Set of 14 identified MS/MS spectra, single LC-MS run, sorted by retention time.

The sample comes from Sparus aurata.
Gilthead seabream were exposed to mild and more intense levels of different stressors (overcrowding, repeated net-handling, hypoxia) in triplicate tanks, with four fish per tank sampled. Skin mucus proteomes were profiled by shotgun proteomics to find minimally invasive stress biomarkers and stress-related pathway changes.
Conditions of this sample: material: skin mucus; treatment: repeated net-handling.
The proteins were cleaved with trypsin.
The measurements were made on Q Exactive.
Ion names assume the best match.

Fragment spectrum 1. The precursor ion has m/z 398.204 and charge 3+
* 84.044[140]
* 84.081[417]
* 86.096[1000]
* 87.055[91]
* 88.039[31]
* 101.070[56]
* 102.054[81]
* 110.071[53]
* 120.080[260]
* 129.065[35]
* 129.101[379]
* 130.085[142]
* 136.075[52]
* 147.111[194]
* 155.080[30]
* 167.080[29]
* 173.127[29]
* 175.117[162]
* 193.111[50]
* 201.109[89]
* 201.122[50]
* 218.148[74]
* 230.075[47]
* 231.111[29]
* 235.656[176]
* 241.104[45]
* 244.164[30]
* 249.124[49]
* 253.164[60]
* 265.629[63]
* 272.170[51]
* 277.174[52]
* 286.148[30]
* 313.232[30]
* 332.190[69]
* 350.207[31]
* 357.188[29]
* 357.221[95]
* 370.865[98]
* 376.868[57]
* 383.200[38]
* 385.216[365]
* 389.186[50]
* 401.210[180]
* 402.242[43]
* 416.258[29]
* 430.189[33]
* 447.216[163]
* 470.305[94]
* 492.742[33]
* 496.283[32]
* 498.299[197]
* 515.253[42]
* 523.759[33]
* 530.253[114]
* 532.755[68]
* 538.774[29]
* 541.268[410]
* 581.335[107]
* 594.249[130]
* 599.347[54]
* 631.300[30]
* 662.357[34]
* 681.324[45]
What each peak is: 147.111 (y1), 218.148 (y2), 332.190 (y3), 447.216 (y4), 594.249 (y5), 385.216 (b3), 193.111 (b3(2+)), 498.299 (b4), 599.347 (b5), 129.101 (y1-H2O), 130.085 (y1-NH3), 201.122 (y2-NH3), 430.189 (y4-NH3), 530.253 (y5-CH4SO), 631.300 (y6-CH4SO), 253.164 (b2-NH3), 581.335 (b5-H2O), 357.221 (a3), 470.305 (a4), 376.868 (parent-CH4SO(3+)), 230.075 (int(DN)), 84.081 (immonium K-NH3), 86.096 (immonium L/I), 87.055 (immonium N), 88.039 (immonium D)
Peptide: IRDITM(ox)DNAK (secure, 99%)
Matched intensity: 59%
Order not shown by the fragments: I1-D3

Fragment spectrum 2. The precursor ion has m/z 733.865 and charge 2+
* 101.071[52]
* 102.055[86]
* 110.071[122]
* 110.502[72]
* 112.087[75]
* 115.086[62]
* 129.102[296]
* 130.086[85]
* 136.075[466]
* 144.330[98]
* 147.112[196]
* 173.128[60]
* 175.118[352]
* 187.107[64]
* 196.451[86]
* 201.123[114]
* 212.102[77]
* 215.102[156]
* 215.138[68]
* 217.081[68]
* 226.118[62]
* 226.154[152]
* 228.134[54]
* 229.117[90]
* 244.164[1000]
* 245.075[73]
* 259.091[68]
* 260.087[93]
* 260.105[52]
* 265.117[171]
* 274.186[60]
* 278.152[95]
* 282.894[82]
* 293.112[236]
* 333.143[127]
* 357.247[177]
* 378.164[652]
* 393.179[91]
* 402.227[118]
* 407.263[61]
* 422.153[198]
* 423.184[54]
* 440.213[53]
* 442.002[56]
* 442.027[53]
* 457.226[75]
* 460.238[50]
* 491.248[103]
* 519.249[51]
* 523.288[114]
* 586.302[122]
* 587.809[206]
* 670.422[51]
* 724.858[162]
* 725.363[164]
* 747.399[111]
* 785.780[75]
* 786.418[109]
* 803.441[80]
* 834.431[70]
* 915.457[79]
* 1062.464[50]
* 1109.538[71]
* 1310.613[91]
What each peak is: 175.118 (y1), 803.441 (y7), 402.227 (y7(2+)), 523.288 (y9(2+)), 587.809 (y10(2+)), 293.112 (b2), 422.153 (b3), 586.302 (y5-NH3), 786.418 (y7-NH3), 915.457 (y8-NH3), 265.117 (a2), 724.858 (parent-H2O(2+)), 102.055 (immonium E), 112.087 (immonium R-NH3), 136.075 (immonium Y), 725.363 (parent-H2O(2+) isotope)
Peptide: YEELESLSANRR (probable, 90%)
Matched intensity: 33%
Order not shown by the fragments: Y1-E2, L4-E5, S6-R11

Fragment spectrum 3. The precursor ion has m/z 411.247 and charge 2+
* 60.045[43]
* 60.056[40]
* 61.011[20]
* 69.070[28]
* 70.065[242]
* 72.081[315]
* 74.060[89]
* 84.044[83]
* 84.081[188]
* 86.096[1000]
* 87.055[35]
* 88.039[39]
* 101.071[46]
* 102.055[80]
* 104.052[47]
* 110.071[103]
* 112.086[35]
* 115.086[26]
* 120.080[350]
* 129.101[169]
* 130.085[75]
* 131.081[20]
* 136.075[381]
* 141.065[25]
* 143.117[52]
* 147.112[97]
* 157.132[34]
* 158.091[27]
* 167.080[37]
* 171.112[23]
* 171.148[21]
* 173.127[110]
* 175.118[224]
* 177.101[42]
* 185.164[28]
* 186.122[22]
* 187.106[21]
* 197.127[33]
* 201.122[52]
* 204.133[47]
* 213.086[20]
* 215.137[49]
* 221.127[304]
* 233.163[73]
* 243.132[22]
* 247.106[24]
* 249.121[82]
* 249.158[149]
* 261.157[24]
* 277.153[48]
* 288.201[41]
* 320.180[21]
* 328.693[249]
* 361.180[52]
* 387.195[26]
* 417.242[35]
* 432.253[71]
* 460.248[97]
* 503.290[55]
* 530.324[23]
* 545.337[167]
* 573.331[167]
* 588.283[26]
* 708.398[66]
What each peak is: 175.118 (y1), 432.253 (y4), 545.337 (y5), 708.398 (y6), 277.153 (b2), 158.091 (y1-NH3), 249.158 (a2), 60.045 (immonium S), 72.081 (immonium V), 86.096 (immonium L/I), 112.086 (immonium R-NH3), 136.075 (immonium Y)
Peptide: IYLSVAR (probable, 90%)
Matched intensity: 40%
Order not shown by the fragments: S4-A6

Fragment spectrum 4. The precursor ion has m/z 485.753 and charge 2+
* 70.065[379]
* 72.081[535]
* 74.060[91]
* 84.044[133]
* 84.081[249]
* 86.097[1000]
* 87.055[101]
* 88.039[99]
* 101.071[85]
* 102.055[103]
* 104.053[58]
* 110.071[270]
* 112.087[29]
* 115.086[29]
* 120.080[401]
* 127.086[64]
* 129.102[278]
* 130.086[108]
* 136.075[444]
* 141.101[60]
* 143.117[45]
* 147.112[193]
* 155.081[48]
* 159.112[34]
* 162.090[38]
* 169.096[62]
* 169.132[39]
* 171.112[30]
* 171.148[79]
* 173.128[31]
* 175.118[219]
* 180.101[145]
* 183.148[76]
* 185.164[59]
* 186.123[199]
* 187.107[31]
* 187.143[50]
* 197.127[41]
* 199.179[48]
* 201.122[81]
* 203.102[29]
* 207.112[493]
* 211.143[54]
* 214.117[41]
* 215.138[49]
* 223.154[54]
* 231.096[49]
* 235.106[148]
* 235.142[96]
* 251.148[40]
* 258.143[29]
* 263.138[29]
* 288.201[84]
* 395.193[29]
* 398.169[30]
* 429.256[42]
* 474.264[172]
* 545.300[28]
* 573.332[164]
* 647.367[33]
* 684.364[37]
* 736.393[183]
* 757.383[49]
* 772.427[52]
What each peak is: 175.118 (y1), 474.264 (y4), 573.332 (y5), 736.393 (y6), 235.106 (b2), 398.169 (b3), 207.112 (a2), 72.081 (immonium V), 84.044 (immonium E-H2O), 102.055 (immonium E), 112.087 (immonium R-NH3), 120.080 (immonium F), 136.075 (immonium Y)
Peptide: SFYVAVER (secure, 98%)
Matched intensity: 38%
Order not shown by the fragments: S1-F2, A5-E7

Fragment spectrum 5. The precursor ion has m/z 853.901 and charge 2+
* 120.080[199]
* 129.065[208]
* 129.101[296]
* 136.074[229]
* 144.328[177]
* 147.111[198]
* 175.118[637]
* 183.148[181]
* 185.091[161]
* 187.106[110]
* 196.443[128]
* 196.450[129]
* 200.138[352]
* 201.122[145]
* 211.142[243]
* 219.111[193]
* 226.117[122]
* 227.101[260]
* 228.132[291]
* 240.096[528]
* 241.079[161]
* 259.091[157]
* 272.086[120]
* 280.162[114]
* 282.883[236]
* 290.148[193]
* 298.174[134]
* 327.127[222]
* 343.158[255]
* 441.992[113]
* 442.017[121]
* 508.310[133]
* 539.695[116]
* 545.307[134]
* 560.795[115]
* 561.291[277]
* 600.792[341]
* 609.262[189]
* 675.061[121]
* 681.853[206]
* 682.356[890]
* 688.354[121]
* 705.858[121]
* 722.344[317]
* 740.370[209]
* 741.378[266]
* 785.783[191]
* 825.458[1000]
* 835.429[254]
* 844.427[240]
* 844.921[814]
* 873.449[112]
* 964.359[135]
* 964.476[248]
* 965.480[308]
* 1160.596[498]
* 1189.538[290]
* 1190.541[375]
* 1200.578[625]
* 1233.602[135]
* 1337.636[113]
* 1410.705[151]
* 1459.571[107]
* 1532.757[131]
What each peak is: 147.111 (y1), 609.262 (y5), 722.344 (y6), 835.429 (y7), 1160.596 (y10), 129.101 (y1-H2O), 240.096 (b2-H2O), 241.079 (b2-NH3), 327.127 (b3-H2O)
Peptide: EQSSDPEVILC(cam)NSTK (probable, 90%)
Matched intensity: 17%
Order not shown by the fragments: E1-D5, P6-V8, C11-T14
Probable co-eluting peptide: SPLPLPGSSPSPATTGNK, 2+, precursor 854.45. Ions: 185.091 (b2), 298.174 (b3), 508.310 (b5), 688.354 (y7), 1200.578 (y13), 1410.705 (y15)

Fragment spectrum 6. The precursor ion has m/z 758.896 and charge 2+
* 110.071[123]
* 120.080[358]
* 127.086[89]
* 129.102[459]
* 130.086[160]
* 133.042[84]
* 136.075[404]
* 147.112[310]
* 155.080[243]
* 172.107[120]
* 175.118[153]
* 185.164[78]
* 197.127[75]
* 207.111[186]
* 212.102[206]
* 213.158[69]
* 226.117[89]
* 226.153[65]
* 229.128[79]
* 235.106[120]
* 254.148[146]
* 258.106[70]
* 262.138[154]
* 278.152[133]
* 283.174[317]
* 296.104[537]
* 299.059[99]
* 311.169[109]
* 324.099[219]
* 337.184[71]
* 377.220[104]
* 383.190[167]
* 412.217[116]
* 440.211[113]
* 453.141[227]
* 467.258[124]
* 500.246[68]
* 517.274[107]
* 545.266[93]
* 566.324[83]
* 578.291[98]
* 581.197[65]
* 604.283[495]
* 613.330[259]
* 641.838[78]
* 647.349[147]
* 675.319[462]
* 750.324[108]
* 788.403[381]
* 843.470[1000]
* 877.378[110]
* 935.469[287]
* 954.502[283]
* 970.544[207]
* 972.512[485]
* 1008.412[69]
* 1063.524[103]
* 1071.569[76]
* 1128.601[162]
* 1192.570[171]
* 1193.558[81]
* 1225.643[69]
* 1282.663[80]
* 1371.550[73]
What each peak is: 147.112 (y1), 278.152 (y2), 377.220 (y3), 647.349 (y6), 843.470 (y8), 972.512 (y9), 1071.569 (y10), 1128.601 (y11), 1225.643 (y12), 613.330 (y12(2+)), 1282.663 (y13), 641.838 (y13(2+)), 235.106 (b2), 545.266 (b6), 129.102 (y1-H2O), 130.086 (y1-NH3), 954.502 (y9-H2O), 207.111 (a2), 517.274 (a6), 212.102 (int(GPG)), 254.148 (int(PGV)), 311.169 (int(GPGV)), 383.190 (int(PGVE)), 467.258 (int(PVGNV)), 566.324 (int(PVGNVV)), 136.075 (immonium Y)
Peptide: AYGPGVEPVGNVVMK (secure, 99%)
Matched intensity: 47%
Order not shown by the fragments: A1-Y2, P8-V9, G10-V12
Probable co-eluting peptide: C(cam)YEQFLAPTC(cam)AR, 2+, precursor 758.34. Ions: 175.118 (y1), 324.099 (b2), 453.141 (b3), 581.197 (b4), 604.283 (y5), 675.319 (y6), 788.403 (y7), 935.469 (y8), 1063.524 (y9), 1192.570 (y10)

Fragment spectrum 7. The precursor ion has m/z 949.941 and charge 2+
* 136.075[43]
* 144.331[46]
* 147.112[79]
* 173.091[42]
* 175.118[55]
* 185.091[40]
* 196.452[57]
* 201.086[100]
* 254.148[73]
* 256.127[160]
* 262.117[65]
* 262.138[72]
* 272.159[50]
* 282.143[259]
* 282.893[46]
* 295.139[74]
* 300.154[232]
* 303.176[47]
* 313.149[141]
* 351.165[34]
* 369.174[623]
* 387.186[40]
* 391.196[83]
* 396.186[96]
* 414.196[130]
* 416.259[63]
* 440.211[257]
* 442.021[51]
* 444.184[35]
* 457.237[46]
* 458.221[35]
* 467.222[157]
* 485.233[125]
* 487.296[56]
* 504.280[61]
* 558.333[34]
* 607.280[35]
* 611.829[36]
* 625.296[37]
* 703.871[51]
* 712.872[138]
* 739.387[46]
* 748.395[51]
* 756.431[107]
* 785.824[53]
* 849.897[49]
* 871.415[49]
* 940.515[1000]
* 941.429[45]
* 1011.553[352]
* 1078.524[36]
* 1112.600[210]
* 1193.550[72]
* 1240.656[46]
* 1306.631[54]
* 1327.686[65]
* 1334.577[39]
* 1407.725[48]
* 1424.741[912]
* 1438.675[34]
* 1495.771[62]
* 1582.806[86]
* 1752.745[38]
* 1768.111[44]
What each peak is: 147.112 (y1), 262.138 (y2), 1078.524 (y9), 1193.550 (y10), 1306.631 (y11), 849.897 (y14(2+)), 201.086 (b2), 1334.577 (b11), 1752.745 (b15), 467.222 (y8-NH3(2+)), 444.184 (b4-H2O), 173.091 (a2), 941.429 (parent-NH3(2+))
Peptide: EAFNMIDQNRDGFVDK (probable, 90%)
Matched intensity: 11%
Order not shown by the fragments: E1-A2, F3-M5, Q8-D11, G12-V14

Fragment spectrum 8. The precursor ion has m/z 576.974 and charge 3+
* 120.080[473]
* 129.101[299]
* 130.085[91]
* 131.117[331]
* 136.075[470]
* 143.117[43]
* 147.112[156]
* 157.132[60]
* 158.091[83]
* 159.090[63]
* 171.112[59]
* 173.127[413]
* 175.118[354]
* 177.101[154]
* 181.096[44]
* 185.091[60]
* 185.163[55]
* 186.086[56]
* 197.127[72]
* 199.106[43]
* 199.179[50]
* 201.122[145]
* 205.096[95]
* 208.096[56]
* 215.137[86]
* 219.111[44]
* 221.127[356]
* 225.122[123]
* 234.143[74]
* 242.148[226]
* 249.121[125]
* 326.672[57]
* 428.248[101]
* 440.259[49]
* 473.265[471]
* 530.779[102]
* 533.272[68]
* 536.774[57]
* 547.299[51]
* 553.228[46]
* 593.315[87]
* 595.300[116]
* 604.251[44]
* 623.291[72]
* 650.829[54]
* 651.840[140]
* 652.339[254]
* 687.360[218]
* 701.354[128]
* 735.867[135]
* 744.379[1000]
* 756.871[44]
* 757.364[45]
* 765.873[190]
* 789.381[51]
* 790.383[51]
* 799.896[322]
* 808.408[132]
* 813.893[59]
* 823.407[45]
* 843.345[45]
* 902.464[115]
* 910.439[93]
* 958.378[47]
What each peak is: 175.118 (y1), 547.299 (y4), 473.265 (y7(2+)), 530.779 (y8(2+)), 595.300 (y9(2+)), 651.840 (y10(2+)), 687.360 (y11(2+)), 744.379 (y12(2+)), 808.408 (y13(2+)), 242.148 (b2), 158.091 (y1-NH3), 735.867 (y12-NH3(2+)), 799.896 (y13-NH3(2+)), 225.122 (b2-NH3), 186.086 (int(NA))
Peptide: LQNALEDLREIQMR (secure, 99%)
Matched intensity: 38%
Order not shown by the fragments: L8-E10, I11-M13

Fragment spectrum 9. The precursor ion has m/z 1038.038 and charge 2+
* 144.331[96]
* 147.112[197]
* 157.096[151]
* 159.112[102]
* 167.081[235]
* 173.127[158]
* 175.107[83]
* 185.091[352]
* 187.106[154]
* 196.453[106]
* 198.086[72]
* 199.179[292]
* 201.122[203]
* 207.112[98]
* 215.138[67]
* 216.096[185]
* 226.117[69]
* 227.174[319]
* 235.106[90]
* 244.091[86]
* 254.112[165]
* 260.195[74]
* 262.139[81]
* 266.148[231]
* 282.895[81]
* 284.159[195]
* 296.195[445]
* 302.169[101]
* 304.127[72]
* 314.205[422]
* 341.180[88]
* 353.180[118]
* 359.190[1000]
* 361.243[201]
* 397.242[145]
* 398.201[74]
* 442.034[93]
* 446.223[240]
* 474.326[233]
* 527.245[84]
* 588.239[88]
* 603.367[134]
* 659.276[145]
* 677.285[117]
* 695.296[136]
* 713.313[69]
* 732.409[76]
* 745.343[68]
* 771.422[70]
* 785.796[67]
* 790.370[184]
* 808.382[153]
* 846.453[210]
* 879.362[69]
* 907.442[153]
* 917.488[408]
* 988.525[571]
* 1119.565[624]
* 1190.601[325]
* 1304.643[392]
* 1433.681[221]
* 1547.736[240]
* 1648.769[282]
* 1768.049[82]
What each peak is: 147.112 (y1), 260.195 (y2), 361.243 (y3), 474.326 (y4), 603.367 (y5), 732.409 (y6), 846.453 (y7), 917.488 (y8), 988.525 (y9), 1119.565 (y10), 1190.601 (y11), 1304.643 (y12), 1433.681 (y13), 1547.736 (y14), 1648.769 (y15), 227.174 (b2), 314.205 (b3), 771.422 (b7), 296.195 (b3-H2O), 199.179 (a2), 173.127 (int(LS-CO)), 198.086 (int(TN-H2O)), 201.122 (int(LS)), 215.138 (int(LT)), 216.096 (int(TN)), 244.091 (int(NE)), 284.159 (int(SLT-H2O)), 302.169 (int(SLT))
Peptide: LLSLTNENAMAANEELTIK (secure, 99%)
Matched intensity: 56%
Order not shown by the fragments: none

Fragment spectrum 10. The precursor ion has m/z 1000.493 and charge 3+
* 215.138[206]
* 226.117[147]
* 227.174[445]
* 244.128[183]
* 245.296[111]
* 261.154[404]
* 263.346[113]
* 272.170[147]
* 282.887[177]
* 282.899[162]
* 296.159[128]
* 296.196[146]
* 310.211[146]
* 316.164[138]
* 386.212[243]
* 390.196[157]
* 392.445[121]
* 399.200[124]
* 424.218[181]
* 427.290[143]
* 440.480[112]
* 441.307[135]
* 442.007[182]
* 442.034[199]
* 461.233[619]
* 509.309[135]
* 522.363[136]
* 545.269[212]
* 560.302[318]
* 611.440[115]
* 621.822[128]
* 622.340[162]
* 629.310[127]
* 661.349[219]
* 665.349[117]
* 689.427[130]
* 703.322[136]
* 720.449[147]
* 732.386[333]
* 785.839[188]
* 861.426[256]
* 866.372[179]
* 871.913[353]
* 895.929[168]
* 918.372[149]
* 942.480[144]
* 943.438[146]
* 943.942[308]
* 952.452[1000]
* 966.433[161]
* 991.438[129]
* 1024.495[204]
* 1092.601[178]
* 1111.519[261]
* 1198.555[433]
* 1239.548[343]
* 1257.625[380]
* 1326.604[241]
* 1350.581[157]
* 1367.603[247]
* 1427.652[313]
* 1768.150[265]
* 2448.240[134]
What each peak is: 261.154 (y2), 390.196 (y3), 461.233 (y4), 560.302 (y5), 661.349 (y6), 732.386 (y7), 861.426 (y8), 1024.495 (y9), 1111.519 (y10), 1198.555 (y11), 1326.604 (y12), 1427.652 (y13), 871.913 (y16(2+)), 227.174 (b2), 441.307 (b4), 1257.625 (b12), 244.128 (y2-NH3), 522.363 (b5-H2O), 316.164 (int(PAF)), 427.290 (int(ILTV)), 545.269 (int(PAFTQ))
Peptide: IILTVTDSNDNAPAFTQSSYEATVAENK (probable, 90%)
Matched intensity: 43%
Order not shown by the fragments: L3-T4, V5-A12, P13-F15, N27-K28

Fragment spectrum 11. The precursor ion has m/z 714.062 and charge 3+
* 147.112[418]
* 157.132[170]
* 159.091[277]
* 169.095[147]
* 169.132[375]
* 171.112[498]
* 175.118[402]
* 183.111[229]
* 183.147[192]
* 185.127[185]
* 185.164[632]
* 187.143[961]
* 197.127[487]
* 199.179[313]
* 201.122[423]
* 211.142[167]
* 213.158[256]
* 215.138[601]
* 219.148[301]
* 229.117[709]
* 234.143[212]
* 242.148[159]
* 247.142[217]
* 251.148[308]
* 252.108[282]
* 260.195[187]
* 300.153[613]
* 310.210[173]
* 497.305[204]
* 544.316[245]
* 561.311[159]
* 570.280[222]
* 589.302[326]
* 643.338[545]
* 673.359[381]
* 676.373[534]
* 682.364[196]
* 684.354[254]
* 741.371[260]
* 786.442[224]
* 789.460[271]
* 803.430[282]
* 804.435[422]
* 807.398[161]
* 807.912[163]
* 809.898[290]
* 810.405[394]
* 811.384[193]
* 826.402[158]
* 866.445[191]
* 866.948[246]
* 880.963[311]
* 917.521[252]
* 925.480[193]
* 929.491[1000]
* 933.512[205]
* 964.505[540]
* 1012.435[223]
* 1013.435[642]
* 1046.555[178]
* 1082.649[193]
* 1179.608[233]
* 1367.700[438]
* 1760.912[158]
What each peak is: 175.118 (y1), 676.373 (y6), 789.460 (y7), 917.521 (y8), 1046.555 (y9), 1367.700 (y12), 684.354 (y12(2+)), 741.371 (y13(2+)), 809.898 (y14(2+)), 866.445 (y15(2+)), 964.505 (y17(2+)), 643.338 (y17(3+)), 213.158 (b2), 310.210 (b3), 185.164 (a2), 561.311 (int(PVLHN)), 810.405 (y14(2+) isotope), 866.948 (y15(2+) isotope)
Peptide: VLPVLHNPSHEQIGIFSPR (secure, 99%)
Matched intensity: 29%
Order not shown by the fragments: V1-L2, P8-H10, G14-P18

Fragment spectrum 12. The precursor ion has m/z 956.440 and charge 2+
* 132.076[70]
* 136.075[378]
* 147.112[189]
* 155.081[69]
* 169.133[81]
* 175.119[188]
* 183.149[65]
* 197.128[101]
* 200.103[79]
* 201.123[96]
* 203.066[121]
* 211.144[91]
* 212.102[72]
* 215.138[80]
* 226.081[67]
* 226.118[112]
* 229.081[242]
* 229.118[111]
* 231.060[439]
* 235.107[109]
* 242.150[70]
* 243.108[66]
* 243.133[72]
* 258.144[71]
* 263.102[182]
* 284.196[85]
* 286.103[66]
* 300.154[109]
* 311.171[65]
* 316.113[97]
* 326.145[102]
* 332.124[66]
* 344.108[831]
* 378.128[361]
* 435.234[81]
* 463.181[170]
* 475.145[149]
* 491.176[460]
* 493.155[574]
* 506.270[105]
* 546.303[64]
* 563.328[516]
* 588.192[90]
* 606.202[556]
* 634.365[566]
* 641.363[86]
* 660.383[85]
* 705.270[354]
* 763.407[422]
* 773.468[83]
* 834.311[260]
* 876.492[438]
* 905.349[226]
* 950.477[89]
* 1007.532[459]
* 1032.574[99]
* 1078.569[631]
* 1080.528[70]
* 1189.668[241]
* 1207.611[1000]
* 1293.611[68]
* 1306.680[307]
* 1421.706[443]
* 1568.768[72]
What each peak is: 147.112 (y1), 563.328 (y4), 634.365 (y5), 763.407 (y6), 876.492 (y7), 1007.532 (y8), 1078.569 (y9), 1207.611 (y10), 1306.680 (y11), 1421.706 (y12), 1568.768 (y13), 229.081 (b2), 344.108 (b3), 491.176 (b4), 606.202 (b5), 705.270 (b6), 834.311 (b7), 905.349 (b8), 546.303 (y4-NH3), 588.192 (b5-H2O), 316.113 (a3), 463.181 (a4), 201.123 (int(VE-CO)), 203.066 (int(DD-CO)), 215.138 (int(LE-CO)), 229.118 (int(VE)), 231.060 (int(DD)), 235.107 (int(DF-CO)), 243.133 (int(LE)), 263.102 (int(DF)), 300.154 (int(VEA)), 332.124 (int(EAM)), 378.128 (int(DDF)), 493.155 (int(DDFD)), 136.075 (immonium Y)
Peptide: (ac)-ADDFDVEAMLEAPYRK (secure, 99%)
Matched intensity: 81%
Order not shown by the fragments: A1-D2, P13-R15

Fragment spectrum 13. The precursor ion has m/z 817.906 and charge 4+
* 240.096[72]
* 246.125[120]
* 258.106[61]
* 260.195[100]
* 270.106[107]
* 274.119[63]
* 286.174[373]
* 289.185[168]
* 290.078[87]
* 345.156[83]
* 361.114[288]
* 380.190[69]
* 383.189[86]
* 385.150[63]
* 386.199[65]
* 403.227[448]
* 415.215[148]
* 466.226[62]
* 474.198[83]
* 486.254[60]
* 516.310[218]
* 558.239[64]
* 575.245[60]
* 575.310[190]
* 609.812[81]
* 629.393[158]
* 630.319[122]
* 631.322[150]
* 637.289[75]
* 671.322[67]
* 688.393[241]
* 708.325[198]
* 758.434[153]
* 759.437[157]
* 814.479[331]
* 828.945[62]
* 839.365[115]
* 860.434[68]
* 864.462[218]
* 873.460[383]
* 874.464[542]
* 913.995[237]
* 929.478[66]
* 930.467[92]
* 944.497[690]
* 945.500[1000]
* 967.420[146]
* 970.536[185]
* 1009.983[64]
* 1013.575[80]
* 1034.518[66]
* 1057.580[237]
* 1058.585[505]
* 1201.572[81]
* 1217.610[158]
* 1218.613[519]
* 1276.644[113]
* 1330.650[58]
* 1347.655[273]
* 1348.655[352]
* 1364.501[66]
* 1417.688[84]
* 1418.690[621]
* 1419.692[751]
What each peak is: 260.195 (y2), 575.310 (y5), 688.393 (y6), 380.190 (b3), 637.289 (b5), 708.325 (b6), 839.365 (b7), 967.420 (b8), 929.478 (y8-H2O), 930.467 (y8-NH3), 630.319 (y11-H2O(2+))
Peptide: ELHEQAMQFGQLLTHLDTTQQMINNSLK (probable, 90%)
Matched intensity: 11%
Order not shown by the fragments: E1-H3, E4-Q5, F9-M22, N24-S26, L27-K28
Probable co-eluting peptide: TIAEC(cam)LADELINAAK, 2+, precursor 816.42. Ions: 286.174 (b3), 289.185 (y3), 403.227 (y4), 415.215 (b4), 516.310 (y5), 575.245 (b5), 629.393 (y6), 758.434 (y7), 873.460 (y8), 944.497 (y9), 1057.580 (y10), 1217.610 (y11), 1417.688 (y13)

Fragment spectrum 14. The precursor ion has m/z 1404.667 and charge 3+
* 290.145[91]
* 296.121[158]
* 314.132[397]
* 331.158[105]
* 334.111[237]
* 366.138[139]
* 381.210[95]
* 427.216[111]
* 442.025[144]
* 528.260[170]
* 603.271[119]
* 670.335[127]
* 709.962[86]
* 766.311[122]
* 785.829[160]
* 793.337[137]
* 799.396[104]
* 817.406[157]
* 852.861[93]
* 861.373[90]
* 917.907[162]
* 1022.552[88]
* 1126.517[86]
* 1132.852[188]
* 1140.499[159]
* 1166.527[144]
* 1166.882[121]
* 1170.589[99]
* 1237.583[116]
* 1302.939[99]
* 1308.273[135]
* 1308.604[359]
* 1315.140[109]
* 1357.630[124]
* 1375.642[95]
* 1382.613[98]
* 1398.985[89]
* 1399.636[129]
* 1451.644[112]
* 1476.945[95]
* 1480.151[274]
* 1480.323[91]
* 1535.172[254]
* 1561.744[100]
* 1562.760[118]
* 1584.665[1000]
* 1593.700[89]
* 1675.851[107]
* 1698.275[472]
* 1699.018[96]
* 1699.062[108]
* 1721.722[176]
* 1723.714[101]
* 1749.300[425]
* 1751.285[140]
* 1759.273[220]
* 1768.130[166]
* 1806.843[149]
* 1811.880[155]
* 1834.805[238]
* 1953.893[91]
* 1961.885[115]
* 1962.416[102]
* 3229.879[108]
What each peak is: 766.311 (y6), 1140.499 (y9), 1584.665 (y13), 1721.722 (y14), 861.373 (y14(2+)), 1834.805 (y15), 917.907 (y15(2+)), 1382.613 (y23(2+)), 1698.275 (y29(2+)), 1961.885 (y34(2+)), 1308.273 (y34(3+)), 290.145 (b3), 603.271 (b6), 817.406 (b8), 852.861 (y14-NH3(2+)), 1535.172 (y26-NH3(2+)), 799.396 (b8-H2O), 1398.985 (parent-NH3(3+)), 296.121 (int(PDT-H2O)), 314.132 (int(PDT)), 427.216 (int(PDTL)), 528.260 (int(PDTLT)), 1308.604 (y34(3+) isotope)
Peptide: AAFPDTLTPIVQGHTDELWGLDIHPSMEQFVTC(cam)SQDR (probable, 90%)
Matched intensity: 47%
Order not shown by the fragments: A1-F3, P4-T6, L7-T8, P9-H14, T15-D22, P25-E28, Q29-V31, T32-R37